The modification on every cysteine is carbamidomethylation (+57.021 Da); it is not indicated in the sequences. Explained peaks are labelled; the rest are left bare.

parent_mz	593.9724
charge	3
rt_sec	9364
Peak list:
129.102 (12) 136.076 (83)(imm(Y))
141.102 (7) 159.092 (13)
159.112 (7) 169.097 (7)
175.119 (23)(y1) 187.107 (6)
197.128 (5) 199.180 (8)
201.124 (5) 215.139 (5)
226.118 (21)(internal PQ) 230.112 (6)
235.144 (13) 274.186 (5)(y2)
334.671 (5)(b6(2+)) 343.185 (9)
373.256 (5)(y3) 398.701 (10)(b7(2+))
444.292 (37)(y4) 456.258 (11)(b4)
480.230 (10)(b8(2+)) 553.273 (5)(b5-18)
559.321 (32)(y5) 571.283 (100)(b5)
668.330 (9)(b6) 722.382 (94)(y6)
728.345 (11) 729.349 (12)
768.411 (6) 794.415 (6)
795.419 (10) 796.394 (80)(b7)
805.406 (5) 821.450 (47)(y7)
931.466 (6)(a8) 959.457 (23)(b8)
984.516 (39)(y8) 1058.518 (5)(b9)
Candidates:
#1 RAIDDPQYVYDAVVR, confident, 99%
Mods: none
Elemental formula: C79H122N22O25
Intensity explained: 81%
Measured neutral mass: 1778.895 Da
Order not fixed by the main ion series: R1-D4

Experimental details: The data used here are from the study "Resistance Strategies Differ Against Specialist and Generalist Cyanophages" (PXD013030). Sample details: organism: Synechococcus; treatment: uninfected. The digestion used trypsin. These are HCD spectra acquired on Q Exactive.